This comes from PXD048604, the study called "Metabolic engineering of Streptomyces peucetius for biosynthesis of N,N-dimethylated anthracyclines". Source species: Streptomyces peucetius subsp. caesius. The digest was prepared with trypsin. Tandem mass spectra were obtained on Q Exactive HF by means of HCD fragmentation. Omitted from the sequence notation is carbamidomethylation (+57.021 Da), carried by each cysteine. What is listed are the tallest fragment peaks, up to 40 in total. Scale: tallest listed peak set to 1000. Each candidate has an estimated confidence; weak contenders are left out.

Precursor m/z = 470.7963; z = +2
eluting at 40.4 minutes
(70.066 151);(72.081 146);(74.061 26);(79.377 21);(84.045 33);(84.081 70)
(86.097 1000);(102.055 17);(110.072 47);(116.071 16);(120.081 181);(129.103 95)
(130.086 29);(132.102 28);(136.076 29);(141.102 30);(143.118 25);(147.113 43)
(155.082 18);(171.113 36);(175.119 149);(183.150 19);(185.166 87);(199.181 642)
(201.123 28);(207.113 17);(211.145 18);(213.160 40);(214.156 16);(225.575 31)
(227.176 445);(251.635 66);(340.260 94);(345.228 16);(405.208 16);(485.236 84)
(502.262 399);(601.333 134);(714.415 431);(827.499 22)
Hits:
1) IILVPTER	confident
Molecular formula: C43H77N11O12 | Calculated mass: 939.5753 Da | Share of listed intensity explained: 83% | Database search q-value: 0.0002 | Residues whose order the peaks leave open: T6-E7
Labelled peaks:
70.066  Imm-P
72.081  Imm-V
74.061  Imm-T
84.045  Imm-E-18
86.097  Imm-L/I
102.055  Imm-E
175.119  y1
185.166  internal LV-28
199.181  a2
213.160  internal LV
227.176  b2
251.635  y4^2
340.260  b3
405.208  y3
485.236  y4-17
502.262  y4
601.333  y5
714.415  y6
827.499  y7